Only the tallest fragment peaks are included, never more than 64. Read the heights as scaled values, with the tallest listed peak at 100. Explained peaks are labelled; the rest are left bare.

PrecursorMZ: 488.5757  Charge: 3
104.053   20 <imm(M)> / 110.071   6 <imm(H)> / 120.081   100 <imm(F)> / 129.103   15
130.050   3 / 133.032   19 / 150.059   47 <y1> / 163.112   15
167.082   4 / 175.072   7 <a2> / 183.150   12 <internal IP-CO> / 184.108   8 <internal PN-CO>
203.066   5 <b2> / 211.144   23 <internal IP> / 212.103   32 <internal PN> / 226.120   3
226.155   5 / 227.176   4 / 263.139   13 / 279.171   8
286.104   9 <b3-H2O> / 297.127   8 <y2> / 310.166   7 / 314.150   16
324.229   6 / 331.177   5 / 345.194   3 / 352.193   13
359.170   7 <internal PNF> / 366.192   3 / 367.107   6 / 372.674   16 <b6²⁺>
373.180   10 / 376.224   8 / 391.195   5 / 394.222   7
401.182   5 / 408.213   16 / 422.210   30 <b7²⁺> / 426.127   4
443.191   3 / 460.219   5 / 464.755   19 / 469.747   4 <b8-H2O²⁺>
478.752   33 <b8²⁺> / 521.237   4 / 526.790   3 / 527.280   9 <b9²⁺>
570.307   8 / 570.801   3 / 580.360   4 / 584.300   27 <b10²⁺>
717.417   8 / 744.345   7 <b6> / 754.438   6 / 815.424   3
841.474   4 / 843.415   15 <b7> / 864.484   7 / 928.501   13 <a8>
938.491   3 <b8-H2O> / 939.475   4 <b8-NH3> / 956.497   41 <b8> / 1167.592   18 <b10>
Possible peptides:
#1 DSTFHRVIPNFM	very strong, 99%
Modified residues: none
Monoisotopic mass: 1462.7027 Da
Explained intensity: 64%
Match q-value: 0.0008
Source protein: Peptidyl-prolyl cis-trans isomerase (LOC108252712, A0A1S4EES3)
Species: Diaphorina citri
Observed mass: 1462.705 Da
Order not shown by the fragments: D1-S2, T3-R6

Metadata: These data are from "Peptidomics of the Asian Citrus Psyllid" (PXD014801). Derived from Diaphorina citri. These are peptides measured without any protease digest. Spectra from Orbitrap Fusion Lumos.